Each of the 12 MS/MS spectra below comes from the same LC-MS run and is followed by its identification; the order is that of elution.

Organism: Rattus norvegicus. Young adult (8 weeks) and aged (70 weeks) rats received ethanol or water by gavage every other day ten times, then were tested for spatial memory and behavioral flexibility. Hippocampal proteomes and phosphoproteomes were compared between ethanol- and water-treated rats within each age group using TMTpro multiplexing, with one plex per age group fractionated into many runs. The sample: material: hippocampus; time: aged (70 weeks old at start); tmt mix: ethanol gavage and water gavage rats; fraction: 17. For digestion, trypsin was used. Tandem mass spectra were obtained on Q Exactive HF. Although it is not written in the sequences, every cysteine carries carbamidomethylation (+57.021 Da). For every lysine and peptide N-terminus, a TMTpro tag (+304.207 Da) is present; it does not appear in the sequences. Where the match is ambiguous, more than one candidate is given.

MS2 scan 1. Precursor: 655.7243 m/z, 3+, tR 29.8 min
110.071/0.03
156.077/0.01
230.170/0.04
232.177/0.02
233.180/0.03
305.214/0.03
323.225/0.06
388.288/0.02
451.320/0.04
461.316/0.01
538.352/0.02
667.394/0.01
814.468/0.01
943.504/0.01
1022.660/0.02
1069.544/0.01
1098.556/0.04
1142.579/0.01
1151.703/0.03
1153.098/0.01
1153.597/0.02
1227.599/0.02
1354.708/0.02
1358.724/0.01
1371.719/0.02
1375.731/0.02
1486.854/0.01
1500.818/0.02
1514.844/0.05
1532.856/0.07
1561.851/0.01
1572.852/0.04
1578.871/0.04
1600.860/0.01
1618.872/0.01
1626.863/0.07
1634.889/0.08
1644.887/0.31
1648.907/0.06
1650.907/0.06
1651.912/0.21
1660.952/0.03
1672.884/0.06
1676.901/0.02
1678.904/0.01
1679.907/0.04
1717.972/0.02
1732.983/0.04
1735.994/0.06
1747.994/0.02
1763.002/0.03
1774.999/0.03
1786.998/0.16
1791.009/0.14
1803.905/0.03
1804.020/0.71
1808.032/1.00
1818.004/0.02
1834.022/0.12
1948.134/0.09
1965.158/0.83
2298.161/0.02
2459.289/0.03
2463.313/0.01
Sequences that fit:
1. RKEEFSEK, probability 0.90
Calculated mass: 1964.1513 Da | Precursor neutral mass: 1964.151 Da
Fragment annotation: 305.214 tag ion, 451.320 y1, 461.316 b1, 667.394 y3, 814.468 y4, 943.504 y5, 1022.660 b3, 1151.703 b4, 1486.854 a7, 1514.844 b7, 1965.158 p

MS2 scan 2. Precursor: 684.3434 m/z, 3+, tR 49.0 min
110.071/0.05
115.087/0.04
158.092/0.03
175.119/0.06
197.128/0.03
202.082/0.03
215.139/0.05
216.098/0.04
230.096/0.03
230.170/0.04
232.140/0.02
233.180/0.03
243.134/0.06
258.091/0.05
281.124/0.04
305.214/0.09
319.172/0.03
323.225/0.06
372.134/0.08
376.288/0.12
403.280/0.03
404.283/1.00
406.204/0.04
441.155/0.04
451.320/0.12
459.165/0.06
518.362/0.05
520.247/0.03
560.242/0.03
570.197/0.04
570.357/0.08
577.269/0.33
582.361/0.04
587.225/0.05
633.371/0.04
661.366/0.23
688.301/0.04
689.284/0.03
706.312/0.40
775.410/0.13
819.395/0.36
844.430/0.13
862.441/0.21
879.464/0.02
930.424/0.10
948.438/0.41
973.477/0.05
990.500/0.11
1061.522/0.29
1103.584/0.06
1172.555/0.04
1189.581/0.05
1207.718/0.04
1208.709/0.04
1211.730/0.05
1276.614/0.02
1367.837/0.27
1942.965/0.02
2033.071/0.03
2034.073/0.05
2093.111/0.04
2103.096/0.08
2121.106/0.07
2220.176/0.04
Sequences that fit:
1. VPCNSQLEIEGNSSGR, probability 0.99
Calculated mass: 2050.0074 Da | Precursor neutral mass: 2050.008 Da
Fragment annotation: 158.092 y1-NH3, 175.119 y1, 202.082 internal NS, 215.139 internal LE-CO, 216.098 internal SQ, 230.096 internal PC-CO, 232.140 y2, 243.134 internal LE, 258.091 internal PC, 305.214 tag ion, 319.172 y3, 372.134 internal PCN, 376.288 a1, 404.283 b1, 406.204 y4, 459.165 internal PCNS, 520.247 y5, 560.242 y6-NH3, 577.269 y6, 587.225 internal PCNSQ, 633.371 a3, 661.366 b3, 688.301 y7-H2O, 689.284 y7-NH3, 706.312 y7, 775.410 b4, 819.395 y8, 844.430 b5-H2O, 862.441 b5, 930.424 y9-H2O, 948.438 y9, 973.477 b6-NH3, 990.500 b6, 1061.522 y10, 1103.584 b7, 1172.555 y11-NH3, 1189.581 y11, 1276.614 y12

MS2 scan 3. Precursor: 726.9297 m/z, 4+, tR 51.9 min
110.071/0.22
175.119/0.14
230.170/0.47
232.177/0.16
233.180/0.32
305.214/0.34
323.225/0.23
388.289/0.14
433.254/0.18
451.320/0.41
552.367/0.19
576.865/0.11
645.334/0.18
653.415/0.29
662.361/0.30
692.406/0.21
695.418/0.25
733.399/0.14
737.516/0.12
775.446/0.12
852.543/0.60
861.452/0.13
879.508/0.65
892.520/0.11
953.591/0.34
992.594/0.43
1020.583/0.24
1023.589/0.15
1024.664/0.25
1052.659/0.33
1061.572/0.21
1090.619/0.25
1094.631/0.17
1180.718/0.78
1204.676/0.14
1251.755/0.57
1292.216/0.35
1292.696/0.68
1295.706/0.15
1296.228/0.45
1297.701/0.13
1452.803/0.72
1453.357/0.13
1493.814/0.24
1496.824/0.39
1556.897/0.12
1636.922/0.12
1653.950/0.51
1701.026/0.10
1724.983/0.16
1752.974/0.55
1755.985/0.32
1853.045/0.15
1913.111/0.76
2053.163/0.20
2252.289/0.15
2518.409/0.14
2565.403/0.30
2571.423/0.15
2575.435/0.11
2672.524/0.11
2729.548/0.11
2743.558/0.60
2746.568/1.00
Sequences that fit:
1. KDTVQAPPVRPDLPETTK, probability 0.99
Calculated mass: 2903.6902 Da | Precursor neutral mass: 2903.690 Da
Fragment annotation: 305.214 tag ion, 451.320 y1, 552.367 y2, 653.415 y3, 662.361 internal PPVRPD, 737.516 b1, 852.543 b2, 879.508 y5, 953.591 b3, 992.594 y6, 1024.664 a4, 1052.659 b4, 1180.718 b5, 1204.676 y8, 1251.755 b6, 1556.897 y11, 1636.922 y12-NH3, 1653.950 y12, 1701.026 b10, 1724.983 y13, 1853.045 y14, 1913.111 b12, 2053.163 y16, 2252.289 b15

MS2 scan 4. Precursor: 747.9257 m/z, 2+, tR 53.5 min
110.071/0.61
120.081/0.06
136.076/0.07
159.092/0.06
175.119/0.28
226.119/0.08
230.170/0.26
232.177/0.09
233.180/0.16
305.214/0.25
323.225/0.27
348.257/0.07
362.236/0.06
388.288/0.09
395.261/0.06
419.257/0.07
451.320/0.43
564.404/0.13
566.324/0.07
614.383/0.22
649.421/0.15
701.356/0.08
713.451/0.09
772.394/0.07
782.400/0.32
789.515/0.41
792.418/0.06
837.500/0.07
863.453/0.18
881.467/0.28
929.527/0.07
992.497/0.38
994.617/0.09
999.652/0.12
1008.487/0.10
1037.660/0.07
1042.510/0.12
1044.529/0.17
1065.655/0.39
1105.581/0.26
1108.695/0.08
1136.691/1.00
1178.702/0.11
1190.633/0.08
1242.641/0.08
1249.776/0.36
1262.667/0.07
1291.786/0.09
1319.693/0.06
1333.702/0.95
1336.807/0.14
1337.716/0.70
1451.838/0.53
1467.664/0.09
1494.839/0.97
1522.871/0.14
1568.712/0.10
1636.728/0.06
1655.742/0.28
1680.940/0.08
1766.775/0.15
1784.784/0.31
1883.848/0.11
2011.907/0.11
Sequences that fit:
1. GGFSEVYK, probability 0.99
Calculated mass: 1493.8375 Da | Precursor neutral mass: 1493.837 Da
Fragment annotation: 120.081 F immonium, 136.076 Y immonium, 305.214 tag ion, 362.236 b1, 419.257 b2, 451.320 y1, 566.324 b3, 614.383 y2, 713.451 y3, 782.400 b5, 863.453 b6-H2O, 881.467 b6, 929.527 y5, 1044.529 b7, 1494.839 p

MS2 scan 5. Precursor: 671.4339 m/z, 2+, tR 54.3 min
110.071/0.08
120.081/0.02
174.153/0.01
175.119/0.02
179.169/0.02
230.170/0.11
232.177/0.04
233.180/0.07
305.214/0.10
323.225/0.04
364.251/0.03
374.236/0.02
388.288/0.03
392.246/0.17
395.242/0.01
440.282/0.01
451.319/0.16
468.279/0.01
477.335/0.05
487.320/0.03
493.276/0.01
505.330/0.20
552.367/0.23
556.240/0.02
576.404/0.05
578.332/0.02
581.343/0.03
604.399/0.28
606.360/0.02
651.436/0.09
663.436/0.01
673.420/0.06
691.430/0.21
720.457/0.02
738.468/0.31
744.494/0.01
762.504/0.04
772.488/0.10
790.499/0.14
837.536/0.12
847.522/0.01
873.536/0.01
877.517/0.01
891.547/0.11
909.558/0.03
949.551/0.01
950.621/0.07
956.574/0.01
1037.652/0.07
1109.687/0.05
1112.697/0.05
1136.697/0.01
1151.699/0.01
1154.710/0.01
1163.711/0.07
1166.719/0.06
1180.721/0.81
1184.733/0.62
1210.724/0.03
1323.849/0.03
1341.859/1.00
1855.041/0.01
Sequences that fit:
1. SLVSVTK, probability 0.99
Calculated mass: 1340.8524 Da | Precursor neutral mass: 1340.853 Da
Fragment annotation: 305.214 tag ion, 364.251 a1, 392.246 b1, 451.319 y1, 477.335 a2, 487.320 b2-H2O, 505.330 b2, 552.367 y2, 576.404 a3, 604.399 b3, 651.436 y3, 663.436 a4, 673.420 b4-H2O, 691.430 b4, 720.457 y4-H2O, 738.468 y4, 762.504 a5, 772.488 b5-H2O, 790.499 b5, 837.536 y5, 873.536 b6-H2O, 891.547 b6, 950.621 y6, 1341.859 p

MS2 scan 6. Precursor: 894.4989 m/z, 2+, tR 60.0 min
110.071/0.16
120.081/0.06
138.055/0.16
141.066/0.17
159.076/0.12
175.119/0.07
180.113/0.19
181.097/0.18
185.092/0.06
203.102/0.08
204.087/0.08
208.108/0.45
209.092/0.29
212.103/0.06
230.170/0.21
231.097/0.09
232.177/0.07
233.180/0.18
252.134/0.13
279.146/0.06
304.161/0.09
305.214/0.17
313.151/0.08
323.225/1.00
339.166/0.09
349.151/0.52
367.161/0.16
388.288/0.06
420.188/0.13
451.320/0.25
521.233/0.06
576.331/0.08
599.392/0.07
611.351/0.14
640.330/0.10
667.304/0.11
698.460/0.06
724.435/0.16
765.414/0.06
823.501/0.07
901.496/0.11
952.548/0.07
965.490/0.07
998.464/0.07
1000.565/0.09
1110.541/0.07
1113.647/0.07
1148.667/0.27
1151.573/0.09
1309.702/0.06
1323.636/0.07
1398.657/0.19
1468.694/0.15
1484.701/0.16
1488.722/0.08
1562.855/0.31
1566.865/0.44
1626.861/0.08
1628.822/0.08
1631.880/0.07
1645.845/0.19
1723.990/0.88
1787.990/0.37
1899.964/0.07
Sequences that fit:
1. M[Oxidation]STPVEVLCK, probability 0.90
Calculated mass: 1786.9818 Da | Precursor neutral mass: 1786.983 Da
Fragment annotation: 305.214 tag ion, 451.320 y1, 576.331 b3-CH4SO, 611.351 y2, 640.330 b3, 724.435 y3, 823.501 y4, 901.496 b6-CH4SO, 952.548 y5, 965.490 b6, 1000.565 b7-CH4SO, 1113.647 b8-CH4SO, 1148.667 y7, 1787.990 p

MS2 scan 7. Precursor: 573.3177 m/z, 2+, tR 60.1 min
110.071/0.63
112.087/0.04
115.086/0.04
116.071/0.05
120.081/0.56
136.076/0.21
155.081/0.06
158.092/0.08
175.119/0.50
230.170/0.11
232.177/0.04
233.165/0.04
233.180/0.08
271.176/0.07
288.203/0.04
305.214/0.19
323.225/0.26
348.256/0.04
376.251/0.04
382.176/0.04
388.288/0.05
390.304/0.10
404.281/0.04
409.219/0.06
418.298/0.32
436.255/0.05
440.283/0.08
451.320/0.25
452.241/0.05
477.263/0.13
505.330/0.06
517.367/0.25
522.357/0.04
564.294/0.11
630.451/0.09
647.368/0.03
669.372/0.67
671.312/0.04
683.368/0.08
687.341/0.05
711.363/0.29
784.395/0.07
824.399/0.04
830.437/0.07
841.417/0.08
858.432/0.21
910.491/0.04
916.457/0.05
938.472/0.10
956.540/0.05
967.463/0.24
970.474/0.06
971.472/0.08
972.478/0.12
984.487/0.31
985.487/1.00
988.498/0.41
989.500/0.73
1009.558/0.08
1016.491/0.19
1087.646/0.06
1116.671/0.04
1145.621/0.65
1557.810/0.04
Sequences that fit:
1. GDSFFIR, probability 0.99
Calculated mass: 1144.6201 Da | Precursor neutral mass: 1144.621 Da
Fragment annotation: 112.087 R-NH3 immonium, 120.081 F immonium, 158.092 y1-NH3, 175.119 y1, 271.176 y2-NH3, 288.203 y2, 305.214 tag ion, 382.176 internal SFF, 477.263 b2, 564.294 b3, 669.372 y5, 683.368 a4, 711.363 b4, 784.395 y6, 830.437 a5, 858.432 b5, 1145.621 p

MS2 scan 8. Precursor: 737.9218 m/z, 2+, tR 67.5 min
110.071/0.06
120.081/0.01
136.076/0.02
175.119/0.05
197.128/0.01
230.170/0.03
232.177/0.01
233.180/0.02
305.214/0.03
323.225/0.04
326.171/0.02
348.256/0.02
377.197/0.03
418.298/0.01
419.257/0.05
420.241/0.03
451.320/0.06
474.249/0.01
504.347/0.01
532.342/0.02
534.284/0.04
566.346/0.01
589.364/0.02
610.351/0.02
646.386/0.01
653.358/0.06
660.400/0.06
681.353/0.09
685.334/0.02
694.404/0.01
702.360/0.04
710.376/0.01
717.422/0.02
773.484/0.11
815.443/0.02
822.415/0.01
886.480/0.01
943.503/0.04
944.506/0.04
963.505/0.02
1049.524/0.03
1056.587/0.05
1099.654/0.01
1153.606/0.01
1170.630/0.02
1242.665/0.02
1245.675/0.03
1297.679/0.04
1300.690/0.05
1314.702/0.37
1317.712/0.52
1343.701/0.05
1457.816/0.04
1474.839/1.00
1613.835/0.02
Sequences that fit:
1. NIGALPVEMAR, probability 0.90
Calculated mass: 1473.8298 Da | Precursor neutral mass: 1473.829 Da
Fragment annotation: 175.119 y1, 305.214 tag ion, 377.197 y3, 419.257 b1, 504.347 a2, 532.342 b2, 589.364 b3, 660.400 b4, 685.334 y6-NH3, 702.360 y6, 773.484 b5, 815.443 y7, 886.480 y8, 943.503 y9, 944.506 y9 isotope, 1056.587 y10, 1474.839 p

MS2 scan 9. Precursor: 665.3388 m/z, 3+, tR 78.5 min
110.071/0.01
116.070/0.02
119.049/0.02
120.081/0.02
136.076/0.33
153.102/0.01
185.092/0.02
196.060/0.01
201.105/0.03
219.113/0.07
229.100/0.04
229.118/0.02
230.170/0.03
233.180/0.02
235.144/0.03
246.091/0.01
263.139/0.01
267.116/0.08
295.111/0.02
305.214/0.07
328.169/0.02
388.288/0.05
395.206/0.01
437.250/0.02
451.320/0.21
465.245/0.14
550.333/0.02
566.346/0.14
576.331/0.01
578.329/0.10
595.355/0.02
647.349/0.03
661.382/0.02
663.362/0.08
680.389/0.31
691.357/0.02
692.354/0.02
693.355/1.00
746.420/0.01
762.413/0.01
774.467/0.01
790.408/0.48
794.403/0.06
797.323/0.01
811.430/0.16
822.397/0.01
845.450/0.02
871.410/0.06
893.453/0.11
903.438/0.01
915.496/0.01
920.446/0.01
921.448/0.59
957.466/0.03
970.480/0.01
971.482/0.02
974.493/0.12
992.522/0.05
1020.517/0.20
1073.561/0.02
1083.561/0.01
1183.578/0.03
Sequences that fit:
1. CLDPMVYMNDK, probability 0.99
Calculated mass: 1992.9968 Da | Precursor neutral mass: 1992.995 Da
Fragment annotation: 136.076 Y immonium, 201.105 internal PM-CO, 229.100 internal PM, 229.118 internal LD, 235.144 internal VY-CO, 246.091 internal MN, 263.139 internal VY, 267.116 internal YM-CO, 295.111 internal YM, 305.214 tag ion, 328.169 internal PMV, 437.250 a1, 451.320 y1, 465.245 b1, 550.333 a2, 566.346 y2, 578.329 b2, 663.362 y3-NH3, 680.389 y3, 693.355 b3, 762.413 a4, 790.408 b4, 794.403 y4-NH3, 811.430 y4, 893.453 a5, 903.438 b5-H2O, 921.448 b5, 957.466 y5-NH3, 974.493 y5, 992.522 a6, 1020.517 b6, 1073.561 y6, 1183.578 b7

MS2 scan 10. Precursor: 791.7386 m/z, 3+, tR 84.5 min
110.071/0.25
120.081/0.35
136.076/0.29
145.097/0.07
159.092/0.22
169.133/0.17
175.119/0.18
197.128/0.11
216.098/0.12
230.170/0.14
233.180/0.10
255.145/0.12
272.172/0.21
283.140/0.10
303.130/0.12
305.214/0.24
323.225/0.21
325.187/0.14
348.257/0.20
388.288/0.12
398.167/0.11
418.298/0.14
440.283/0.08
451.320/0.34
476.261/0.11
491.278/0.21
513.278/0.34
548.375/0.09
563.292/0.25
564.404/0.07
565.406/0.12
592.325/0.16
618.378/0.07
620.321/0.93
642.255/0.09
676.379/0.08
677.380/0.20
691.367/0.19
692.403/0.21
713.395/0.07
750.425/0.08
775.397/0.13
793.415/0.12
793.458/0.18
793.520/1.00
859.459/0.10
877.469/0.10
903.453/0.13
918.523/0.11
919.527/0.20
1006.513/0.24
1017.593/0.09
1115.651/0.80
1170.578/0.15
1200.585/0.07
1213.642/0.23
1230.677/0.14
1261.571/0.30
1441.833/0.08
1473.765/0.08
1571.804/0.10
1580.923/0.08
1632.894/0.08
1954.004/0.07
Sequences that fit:
1. GEEPGQDQDPVQLLSGFPR, probability 0.90
Calculated mass: 2372.1933 Da | Precursor neutral mass: 2372.194 Da
Fragment annotation: 120.081 F immonium, 175.119 y1, 255.145 y2-NH3, 272.172 y2, 283.140 internal PGQ, 305.214 tag ion, 325.187 internal PVQ, 398.167 internal PGQD, 476.261 y4, 491.278 b2, 563.292 y5, 592.325 a3, 620.321 b3, 676.379 y6

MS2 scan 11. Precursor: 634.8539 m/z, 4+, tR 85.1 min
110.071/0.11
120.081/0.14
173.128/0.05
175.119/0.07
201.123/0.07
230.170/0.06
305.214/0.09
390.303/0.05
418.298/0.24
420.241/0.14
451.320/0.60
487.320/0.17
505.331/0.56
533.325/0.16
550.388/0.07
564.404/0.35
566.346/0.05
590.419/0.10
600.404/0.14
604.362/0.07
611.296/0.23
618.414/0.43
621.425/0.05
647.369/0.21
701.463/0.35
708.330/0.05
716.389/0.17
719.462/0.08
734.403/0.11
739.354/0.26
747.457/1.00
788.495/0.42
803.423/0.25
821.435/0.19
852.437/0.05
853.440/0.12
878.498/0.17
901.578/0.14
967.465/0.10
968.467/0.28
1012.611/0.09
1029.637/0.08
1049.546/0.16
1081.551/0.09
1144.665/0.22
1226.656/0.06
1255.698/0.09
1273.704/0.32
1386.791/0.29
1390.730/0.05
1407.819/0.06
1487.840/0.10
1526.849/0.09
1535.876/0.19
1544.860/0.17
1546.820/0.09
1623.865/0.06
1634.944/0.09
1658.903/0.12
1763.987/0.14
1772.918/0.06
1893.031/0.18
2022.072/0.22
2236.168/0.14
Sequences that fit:
1. ISIEMNGTLEDQLSHLK, probability 0.99
Calculated mass: 2535.3864 Da | Precursor neutral mass: 2535.386 Da
Fragment annotation: 110.071 H immonium, 173.128 internal SI-CO, 201.123 internal SI, 305.214 tag ion, 390.303 a1, 418.298 b1, 451.320 y1, 487.320 b2-H2O, 505.331 b2, 564.404 y2, 590.419 a3, 600.404 b3-H2O, 618.414 b3, 701.463 y3, 719.462 a4, 747.457 b4, 788.495 y4, 821.435 y12-NH3²⁺, 878.498 b5, 901.578 y5, 1012.611 y6-NH3, 1029.637 y6, 1144.665 y7, 1255.698 y8-H2O, 1273.704 y8, 1386.791 y9, 1487.840 y10, 1526.849 y11-H2O, 1544.860 y11, 1658.903 y12, 1772.918 y13-NH3

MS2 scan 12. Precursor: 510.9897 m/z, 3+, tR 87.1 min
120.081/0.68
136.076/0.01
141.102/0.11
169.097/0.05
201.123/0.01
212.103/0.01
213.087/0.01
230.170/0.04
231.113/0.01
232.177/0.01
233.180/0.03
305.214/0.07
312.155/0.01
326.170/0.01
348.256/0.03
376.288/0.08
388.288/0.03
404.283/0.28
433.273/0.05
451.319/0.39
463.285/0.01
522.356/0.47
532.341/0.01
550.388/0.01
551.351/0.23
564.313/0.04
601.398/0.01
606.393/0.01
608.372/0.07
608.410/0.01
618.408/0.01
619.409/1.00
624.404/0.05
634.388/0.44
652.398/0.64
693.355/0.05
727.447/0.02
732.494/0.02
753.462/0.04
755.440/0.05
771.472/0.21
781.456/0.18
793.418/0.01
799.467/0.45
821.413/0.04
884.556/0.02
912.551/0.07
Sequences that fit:
1. VFTFLPAK, probability 0.99
Calculated mass: 1529.9467 Da | Precursor neutral mass: 1529.947 Da
Fragment annotation: 120.081 F immonium, 141.102 internal PA-CO, 169.097 internal PA, 305.214 tag ion, 376.288 a1, 404.283 b1, 451.319 y1, 522.356 y2, 551.351 b2, 601.398 y3-H2O, 619.409 y3, 624.404 a3, 634.388 b3-H2O, 652.398 b3, 732.494 y4, 771.472 a4, 781.456 b4-H2O, 799.467 b4, 884.556 a5, 912.551 b5